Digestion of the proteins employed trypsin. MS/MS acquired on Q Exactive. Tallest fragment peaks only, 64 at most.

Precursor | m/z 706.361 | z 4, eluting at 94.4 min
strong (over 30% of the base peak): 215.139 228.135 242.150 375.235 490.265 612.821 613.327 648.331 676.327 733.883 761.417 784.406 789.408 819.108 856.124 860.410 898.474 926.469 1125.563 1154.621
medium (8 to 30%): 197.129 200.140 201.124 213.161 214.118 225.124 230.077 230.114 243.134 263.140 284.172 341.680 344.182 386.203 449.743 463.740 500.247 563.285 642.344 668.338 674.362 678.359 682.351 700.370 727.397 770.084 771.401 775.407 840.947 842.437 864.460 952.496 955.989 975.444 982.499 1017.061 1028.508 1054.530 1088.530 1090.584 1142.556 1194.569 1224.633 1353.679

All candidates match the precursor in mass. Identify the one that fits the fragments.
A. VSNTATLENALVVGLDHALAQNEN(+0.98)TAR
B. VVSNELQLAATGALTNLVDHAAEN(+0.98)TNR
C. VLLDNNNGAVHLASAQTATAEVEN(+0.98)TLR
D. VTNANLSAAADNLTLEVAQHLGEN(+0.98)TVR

The answer is D.

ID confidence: 99%
Ions assigned: 784.406 [y14^2] | 375.235 [y3] | 676.327 [y6] | 926.469 [y8] | 789.408 [y7] | 733.883 [y13^2] | 613.327 [b6] | 1125.563 [y10] | 215.139 [int LT] | 228.135 [int NL] | 490.265 [y4] | 612.821 [y11^2] | 201.124 [b2] | 668.338 [y12-18^2] | 344.182 [int TLE] | 386.203 [b4] | 982.499 [y18-17^2] | 1054.530 [y9] | 563.285 [y10^2] | 842.437 [b9] | 840.947 [y15^2] | 243.134 [int LE] | 500.247 [b5] | 1353.679 [y12] | 200.140 [int NL-28] | 463.740 [y8^2] | 682.351 [b7-18] | 225.124 [int LE-18] | 775.407 [y14-18^2] | 1224.633 [y11] | 700.370 [b7] | 197.129 [int LT-18] | 1028.508 [b11] | 230.114 [int SAA] | 771.401 [b8] | 1142.556 [b12] | 230.077 [int DN] | 214.118 [int AAA]